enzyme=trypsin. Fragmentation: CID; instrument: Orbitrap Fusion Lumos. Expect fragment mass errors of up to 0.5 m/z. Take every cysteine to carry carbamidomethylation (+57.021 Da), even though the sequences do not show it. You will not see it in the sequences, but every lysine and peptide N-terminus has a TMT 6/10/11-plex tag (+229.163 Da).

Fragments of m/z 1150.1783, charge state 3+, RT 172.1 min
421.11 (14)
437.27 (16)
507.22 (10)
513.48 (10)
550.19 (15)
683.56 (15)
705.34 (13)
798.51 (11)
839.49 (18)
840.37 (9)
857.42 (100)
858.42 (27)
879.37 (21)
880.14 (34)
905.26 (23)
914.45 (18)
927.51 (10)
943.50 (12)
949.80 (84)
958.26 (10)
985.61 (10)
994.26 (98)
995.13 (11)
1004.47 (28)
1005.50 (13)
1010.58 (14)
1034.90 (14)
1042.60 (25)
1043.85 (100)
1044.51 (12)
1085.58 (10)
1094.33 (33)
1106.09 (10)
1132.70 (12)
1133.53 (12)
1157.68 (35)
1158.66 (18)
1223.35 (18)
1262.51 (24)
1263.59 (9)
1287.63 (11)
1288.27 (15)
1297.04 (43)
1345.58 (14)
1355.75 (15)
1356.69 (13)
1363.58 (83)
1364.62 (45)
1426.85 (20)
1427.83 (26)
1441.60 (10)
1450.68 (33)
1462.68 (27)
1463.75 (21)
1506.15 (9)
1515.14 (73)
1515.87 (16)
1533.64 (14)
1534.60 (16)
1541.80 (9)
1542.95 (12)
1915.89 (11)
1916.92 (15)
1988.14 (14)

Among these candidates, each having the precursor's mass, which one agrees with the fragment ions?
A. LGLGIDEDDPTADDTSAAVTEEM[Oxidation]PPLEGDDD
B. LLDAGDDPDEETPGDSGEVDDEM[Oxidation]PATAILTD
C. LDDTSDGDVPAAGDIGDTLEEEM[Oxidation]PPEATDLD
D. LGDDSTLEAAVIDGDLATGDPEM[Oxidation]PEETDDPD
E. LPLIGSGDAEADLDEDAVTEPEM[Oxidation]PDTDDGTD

Answer: A
Match counts for b and y ions: 19 for A, 0 for B, 4 for C, 1 for D and 0 for E.

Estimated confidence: confident
What each peak is: 857.42 y_8, 1043.85 b_19²⁺, 994.26 b_18²⁺, 949.80 b_17-H2O²⁺, 1363.58 y_12, 1515.14 b_27²⁺, 1364.62 y_12 13C, 1297.04 b_23²⁺, 1157.68 b_9, 1450.68 b_26²⁺, 1094.33 b_20²⁺, 1004.47 y_9, 1462.68 y_13, 858.42 y_8 13C, 1042.60 b_8, 1262.51 y_11, 1463.75 y_13 13C, 879.37 b_15²⁺, 1426.85 b_12, 839.49 y_8-H2O, 1223.35 b_22²⁺, 683.56 b_5, 1916.92 b_17 13C, 1355.75 b_11, 550.19 y_5, 421.11 y_4, 1533.64 y_14, 1345.58 y_12-H2O or b_24²⁺, 1356.69 b_11 13C, 1005.50 y_9 13C, 1133.53 y_10, 1915.89 b_17, 798.51 b_6, 1287.63 b_23-H2O²⁺, 927.51 b_7, 513.48 b_3, 1541.80 b_13, 840.37 y_8-H2O 13C, 1263.59 y_11 13C